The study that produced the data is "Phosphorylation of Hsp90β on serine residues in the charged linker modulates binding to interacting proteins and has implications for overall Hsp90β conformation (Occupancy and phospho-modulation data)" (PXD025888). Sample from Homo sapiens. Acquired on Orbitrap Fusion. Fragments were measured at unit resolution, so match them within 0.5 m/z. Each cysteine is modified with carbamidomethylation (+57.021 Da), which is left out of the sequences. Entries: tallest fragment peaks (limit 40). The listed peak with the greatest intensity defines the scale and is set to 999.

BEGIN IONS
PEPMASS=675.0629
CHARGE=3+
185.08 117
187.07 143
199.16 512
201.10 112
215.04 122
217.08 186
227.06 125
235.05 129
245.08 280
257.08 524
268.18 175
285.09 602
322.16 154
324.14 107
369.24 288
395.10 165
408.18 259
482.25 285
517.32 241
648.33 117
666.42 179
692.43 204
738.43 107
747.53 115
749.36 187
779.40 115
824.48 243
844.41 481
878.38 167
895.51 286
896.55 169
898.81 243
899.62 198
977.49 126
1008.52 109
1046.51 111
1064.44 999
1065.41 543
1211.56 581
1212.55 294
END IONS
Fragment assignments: no assignments
Top hit: none found
Precursor neutral mass: 2022.167 Da